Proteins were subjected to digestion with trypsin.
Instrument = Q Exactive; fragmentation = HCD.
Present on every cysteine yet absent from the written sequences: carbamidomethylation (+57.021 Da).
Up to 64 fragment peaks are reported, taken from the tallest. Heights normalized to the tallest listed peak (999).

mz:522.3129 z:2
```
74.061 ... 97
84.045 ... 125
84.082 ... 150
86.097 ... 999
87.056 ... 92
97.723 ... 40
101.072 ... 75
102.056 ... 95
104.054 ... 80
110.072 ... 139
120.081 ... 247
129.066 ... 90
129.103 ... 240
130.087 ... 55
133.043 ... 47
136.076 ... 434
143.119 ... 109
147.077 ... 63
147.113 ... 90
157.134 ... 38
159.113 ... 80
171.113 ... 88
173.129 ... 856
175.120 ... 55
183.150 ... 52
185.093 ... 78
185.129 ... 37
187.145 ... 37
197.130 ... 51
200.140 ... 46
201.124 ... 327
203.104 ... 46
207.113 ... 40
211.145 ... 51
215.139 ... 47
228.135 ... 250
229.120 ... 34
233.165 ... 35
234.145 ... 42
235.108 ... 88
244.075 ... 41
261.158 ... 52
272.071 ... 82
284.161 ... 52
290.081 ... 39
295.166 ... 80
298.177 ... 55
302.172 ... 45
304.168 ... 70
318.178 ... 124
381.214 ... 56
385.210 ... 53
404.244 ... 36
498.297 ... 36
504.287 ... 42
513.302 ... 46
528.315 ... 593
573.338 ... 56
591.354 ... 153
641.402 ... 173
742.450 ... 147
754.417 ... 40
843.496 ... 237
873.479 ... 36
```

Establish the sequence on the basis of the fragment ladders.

The neutral mass is 1042.611 Da for the 2+ precursor at m/z 522.3129.

From a start of water plus a proton (19.018), the y ions read from the C-terminal end:
y1 147.113: +128.095 = K
y(n) 261.158: +114.045 = maybe N, or G + G
y(n) 318.178: +57.020 = G
y(n) 528.315: +210.137 = a gap that fits L/I + P (order open)
y(n) 641.402: +113.087 = L/I
y(n) 742.450: +101.048 = T
y(n) 843.496: +101.046 = T
From: last y ion; to: whole peptide (MH+); difference: 200.12 = a gap that fits L/I + S, or T + V (order open)

The b ladder begins at 1.007 (a proton) and is read from the N-terminus:
b2 201.124: +200.117 = a gap that fits L/I + S, or T + V (order open)
b3 302.172: +101.048 = T

What the steps support is [200.117]TTL[210.137]G[114.045]K; they leave the rest open. I and L are not distinguished.

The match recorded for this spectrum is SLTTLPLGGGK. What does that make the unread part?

200.117 = SL (calculated 200.116)
210.137 = PL (calculated 210.137)
114.045 = GG (calculated 114.043)
The whole peptide comes to 1042.602 Da, against 1042.611 measured.

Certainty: 0.99
Matched peaks: 147.113: y1 | 261.158: y3 | 318.178: y4 | 528.315: y6 | 641.402: y7 | 742.450: y8 | 843.496: y9 | 201.124: b2 | 302.172: b3 | 129.103: y1-18 | 130.087: y1-17 | 284.161: b3-18 | 385.210: b4-18 | 498.297: b5-18 | 173.129: a2 | 513.302: precursor-18^2 | 143.119: internal LG-28 | 171.113: internal LG | 183.150: internal LP-28 | 185.093: internal TT-18 | 187.145: internal LT-28 | 197.130: internal LT-18 | 203.104: internal TT | 211.145: internal LP | 215.139: internal LT | 228.135: internal LGG | 74.061: T immonium | 84.082: K-17 immonium | 86.097: L/I immonium